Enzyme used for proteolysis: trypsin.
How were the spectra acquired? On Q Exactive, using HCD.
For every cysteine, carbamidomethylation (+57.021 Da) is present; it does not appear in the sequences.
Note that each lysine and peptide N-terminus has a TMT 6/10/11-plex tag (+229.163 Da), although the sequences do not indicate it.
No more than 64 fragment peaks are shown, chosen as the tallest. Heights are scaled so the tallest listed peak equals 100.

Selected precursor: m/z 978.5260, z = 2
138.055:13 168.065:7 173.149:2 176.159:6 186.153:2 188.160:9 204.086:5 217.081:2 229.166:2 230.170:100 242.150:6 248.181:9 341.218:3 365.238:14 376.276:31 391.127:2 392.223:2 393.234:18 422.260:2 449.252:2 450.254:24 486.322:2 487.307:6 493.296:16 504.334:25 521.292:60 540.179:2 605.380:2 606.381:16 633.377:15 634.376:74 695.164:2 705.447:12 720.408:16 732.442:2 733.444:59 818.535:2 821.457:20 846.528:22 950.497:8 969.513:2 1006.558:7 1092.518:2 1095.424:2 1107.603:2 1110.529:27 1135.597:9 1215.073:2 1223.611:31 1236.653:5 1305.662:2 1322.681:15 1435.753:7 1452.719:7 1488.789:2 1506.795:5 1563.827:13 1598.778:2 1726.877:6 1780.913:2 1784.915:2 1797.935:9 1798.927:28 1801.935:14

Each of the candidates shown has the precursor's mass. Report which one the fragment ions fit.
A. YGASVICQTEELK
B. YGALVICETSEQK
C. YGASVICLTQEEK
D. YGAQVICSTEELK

Answer: B
The number of matched b and y ions is 7 for A, 22 for B, 8 for C and 7 for D.

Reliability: 99%
Identified fragments:
217.081,SE internal
230.170,whole tag
242.150,GAL internal
341.218,GALV internal
365.238,a1
376.276,y1
391.127,CET internal
393.234,b1
422.260,a2
450.254,b2
486.322,y2-H2O
487.307,y2-NH3
493.296,a3
504.334,y2
521.292,b3
606.381,a4
633.377,y3
634.376,b4
705.447,a5
720.408,y4
733.444,b5
818.535,a6
821.457,y5
846.528,b6
950.497,y6
1006.558,b7
1092.518,y7-H2O
1107.603,a8
1110.529,y7
1135.597,b8
1223.611,y8
1236.653,b9
1305.662,b10-H2O
1322.681,y9
1435.753,y10
1452.719,b11
1488.789,y11-H2O
1506.795,y11
1563.827,y12